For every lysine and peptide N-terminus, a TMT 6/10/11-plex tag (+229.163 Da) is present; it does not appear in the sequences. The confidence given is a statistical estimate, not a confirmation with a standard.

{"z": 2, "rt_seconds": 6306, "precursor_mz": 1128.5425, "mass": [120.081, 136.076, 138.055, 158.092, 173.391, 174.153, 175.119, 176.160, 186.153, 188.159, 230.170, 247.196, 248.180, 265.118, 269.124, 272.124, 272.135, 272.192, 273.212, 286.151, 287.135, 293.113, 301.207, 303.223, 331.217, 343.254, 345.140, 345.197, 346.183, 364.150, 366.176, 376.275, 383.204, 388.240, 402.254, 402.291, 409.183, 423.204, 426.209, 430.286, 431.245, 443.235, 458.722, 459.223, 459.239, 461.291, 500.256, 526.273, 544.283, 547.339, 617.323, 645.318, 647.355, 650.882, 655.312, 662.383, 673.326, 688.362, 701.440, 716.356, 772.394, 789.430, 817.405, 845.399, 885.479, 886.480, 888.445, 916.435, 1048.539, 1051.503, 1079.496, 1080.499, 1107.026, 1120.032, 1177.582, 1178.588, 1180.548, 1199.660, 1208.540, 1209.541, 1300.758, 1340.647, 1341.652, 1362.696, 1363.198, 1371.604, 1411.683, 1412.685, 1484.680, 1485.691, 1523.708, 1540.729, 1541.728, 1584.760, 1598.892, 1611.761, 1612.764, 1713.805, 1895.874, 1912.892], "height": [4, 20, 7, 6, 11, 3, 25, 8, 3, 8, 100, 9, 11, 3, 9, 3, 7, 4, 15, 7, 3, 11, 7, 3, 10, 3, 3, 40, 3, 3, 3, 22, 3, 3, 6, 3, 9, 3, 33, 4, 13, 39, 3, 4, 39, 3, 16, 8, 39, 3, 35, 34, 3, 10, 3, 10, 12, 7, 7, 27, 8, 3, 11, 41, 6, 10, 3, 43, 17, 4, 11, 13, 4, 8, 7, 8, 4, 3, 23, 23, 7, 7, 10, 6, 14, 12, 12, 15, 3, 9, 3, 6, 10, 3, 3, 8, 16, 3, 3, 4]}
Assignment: DNWAEAYEYLVETPGNR - 99%
Mods: only the fixed ones
Calculated mass: 2255.0698 Da
Error: +0.3 ppm
Backbone bonds with an ion: 15 of 16
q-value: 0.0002
Measured neutral mass: 2255.070 Da
Order taken from the database: G15-N16
Labelled peaks: whole tag 230.170; b_6 916.435; b_5 845.399; b_1 345.197; b_2 459.239; y_5 544.283; y_4 443.235; a_3 617.323; b_3 645.318; y_4-NH3 426.209; b_4 716.356; y_1 175.119; b_8 iso1 1209.541; b_8 1208.540; imm(Y) 136.076; y_9 1048.539; y_14 iso1 1612.764; y_12 iso1 1412.685; b_7 iso1 1080.499; a_2 431.245; y_6 673.326; y_12 1411.683; b_9 1371.604; a_5 817.405; b_7 1079.496; int(YE) 293.113; y_13 iso1 1541.728; y_11 iso1 1341.652; int(PGN) 269.124; y_7 772.394; y_14 1611.761; y_5-H2O 526.273; y_10 iso1 1178.588; p-NH3²⁺ 1120.032; y_2-NH3 272.135; a_4 688.362; y_11 1340.647; y_10 1177.582; y_1-NH3 158.092; y_8 885.479; y_13 1540.729; a_7 1051.503; a_8 1180.548; a_6 888.445; int(EAY) 364.150; y_13-NH3 1523.708; int(AEA) 272.124; b_10 1484.680; y_6-H2O 655.312; int(YE-CO) 265.118; y_3 346.183

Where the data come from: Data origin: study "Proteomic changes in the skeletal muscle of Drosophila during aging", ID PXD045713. The sample analysed here came from Drosophila melanogaster. Digestion of the proteins employed trypsin. Mass spectrometer Orbitrap Fusion, fragmentation HCD.